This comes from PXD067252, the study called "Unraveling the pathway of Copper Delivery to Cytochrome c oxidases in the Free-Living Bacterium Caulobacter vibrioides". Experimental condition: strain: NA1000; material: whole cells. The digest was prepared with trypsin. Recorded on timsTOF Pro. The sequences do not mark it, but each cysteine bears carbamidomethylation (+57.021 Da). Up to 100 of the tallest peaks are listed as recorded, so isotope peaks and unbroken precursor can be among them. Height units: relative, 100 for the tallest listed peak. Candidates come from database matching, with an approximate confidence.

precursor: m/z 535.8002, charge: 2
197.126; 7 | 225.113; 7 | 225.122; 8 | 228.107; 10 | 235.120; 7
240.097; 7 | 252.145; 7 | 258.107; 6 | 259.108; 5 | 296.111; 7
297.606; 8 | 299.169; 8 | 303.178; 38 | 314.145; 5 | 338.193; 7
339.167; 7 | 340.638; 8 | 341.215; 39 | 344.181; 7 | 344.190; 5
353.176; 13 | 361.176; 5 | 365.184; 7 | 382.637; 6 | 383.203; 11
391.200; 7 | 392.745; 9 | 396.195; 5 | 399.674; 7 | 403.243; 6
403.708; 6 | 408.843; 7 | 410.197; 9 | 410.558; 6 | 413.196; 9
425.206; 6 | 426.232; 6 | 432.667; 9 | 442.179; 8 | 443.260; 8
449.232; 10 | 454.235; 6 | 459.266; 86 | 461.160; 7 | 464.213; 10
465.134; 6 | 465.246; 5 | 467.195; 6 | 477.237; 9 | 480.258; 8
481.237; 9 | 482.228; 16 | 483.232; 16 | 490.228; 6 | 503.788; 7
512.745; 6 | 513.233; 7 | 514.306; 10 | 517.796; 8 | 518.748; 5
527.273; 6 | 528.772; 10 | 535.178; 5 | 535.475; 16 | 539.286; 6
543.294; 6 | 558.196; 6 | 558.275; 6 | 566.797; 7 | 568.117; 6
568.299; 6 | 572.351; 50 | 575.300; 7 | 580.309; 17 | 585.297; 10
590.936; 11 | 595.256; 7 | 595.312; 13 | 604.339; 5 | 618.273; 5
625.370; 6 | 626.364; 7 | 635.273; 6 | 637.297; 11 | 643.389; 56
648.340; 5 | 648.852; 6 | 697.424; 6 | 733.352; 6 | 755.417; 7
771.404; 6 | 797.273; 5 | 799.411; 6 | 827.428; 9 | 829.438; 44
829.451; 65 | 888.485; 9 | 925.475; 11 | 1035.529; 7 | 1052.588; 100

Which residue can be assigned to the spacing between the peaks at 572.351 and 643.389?
The spacing comes out at 71.038. That corresponds to alanine (A), residue mass 71.037.

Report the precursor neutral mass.
It comes to 1069.586 Da, via (m/z − 1.00728) × 2.

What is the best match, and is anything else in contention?
- QLGEALGVGAR (99%)

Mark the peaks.
303.178 y3
459.266 y5
572.351 y6
643.389 y7
829.451 y9
299.169 b3
626.364 y7-NH3
225.122 b2-NH3
481.237 b5-H2O
482.228 b5-NH3
595.312 b6-NH3
240.097 int. GEA-H2O
258.107 int. GEA
341.215 int. ALGV

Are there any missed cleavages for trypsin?
No, none.